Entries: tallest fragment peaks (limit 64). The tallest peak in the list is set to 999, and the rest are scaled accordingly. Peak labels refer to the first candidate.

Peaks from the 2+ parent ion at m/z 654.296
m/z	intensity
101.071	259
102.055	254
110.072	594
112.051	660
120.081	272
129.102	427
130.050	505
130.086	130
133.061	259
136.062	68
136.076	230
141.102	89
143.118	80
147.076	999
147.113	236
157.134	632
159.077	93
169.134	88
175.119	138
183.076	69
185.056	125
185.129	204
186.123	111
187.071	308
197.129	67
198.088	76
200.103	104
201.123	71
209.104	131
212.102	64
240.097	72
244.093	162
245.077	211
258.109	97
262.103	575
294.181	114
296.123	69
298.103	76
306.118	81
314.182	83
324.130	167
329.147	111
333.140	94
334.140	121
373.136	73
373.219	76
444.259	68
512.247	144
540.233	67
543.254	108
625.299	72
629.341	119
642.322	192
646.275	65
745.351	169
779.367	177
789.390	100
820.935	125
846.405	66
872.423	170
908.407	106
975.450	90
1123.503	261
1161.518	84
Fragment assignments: 147.08: y1, 262.10: y2, 333.14: y3, 186.12: b1, 314.18: b2, 543.25: b4, 642.32: b5, 789.39: b6, 846.41: b7, 975.45: b8, 1161.52: b10, 130.05: y1-NH3, 244.09: y2-H2O, 245.08: y2-NH3, 625.30: b5-NH3, 240.10: GEA-H2O internal, 258.11: GEA internal, 329.15: NDV internal, 334.14: FGE internal, 373.14: GEAD internal, 101.07: Q immonium, 102.06: E immonium, 120.08: F immonium
Interpretation: [Carbamidomethyl]-KQNDVFGEADQ [fair]; else K[Carbamidomethyl]QNDVFGEADQ [speculative]
Neutral mass: 1306.577 Da

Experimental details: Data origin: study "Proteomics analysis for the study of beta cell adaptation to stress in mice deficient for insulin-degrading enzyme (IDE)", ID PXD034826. Organism(s): Mus musculus. Recorded for this sample: strain: NOD; material: pancreatic islets. Digestion of the proteins employed trypsin. The instrument was timsTOF. Where isotope peaks gave a fragment's charge, it was converted to its singly charged m/z.